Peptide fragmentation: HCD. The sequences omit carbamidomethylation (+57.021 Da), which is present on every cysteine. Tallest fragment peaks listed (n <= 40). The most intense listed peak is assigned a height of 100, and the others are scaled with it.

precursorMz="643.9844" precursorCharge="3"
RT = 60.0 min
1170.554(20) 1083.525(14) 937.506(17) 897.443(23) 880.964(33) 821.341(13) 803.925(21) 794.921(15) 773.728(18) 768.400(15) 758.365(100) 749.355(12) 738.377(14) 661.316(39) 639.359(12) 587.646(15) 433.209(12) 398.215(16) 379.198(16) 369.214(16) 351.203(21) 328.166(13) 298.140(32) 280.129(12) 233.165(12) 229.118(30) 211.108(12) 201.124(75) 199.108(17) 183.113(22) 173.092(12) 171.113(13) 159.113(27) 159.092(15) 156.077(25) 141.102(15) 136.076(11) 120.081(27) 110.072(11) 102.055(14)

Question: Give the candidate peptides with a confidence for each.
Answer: EVSVPTFSWEEIQKHN
Estimated confidence: 0.99

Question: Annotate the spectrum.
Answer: {"y12(2+)": 758.365, "a2": 201.124, "b3-H2O": 298.140, "b2": 229.118, "immonium F": 120.081, "y7": 897.443, "y9": 1170.554, "PT internal": 199.108, "y3": 398.215, "immonium W": 159.092, "y6": 768.400, "a1": 102.055, "y8": 1083.525, "PT-CO internal": 171.113, "y5": 639.359, "PTFS internal": 433.209, "y12-H2O(2+)": 749.355, "b2-H2O": 211.108, "immonium H": 110.072}

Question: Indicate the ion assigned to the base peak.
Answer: At m/z 758.365: y12(2+), corresponding to the last 12 residues (PTFSWEEIQKHN), charge 2+.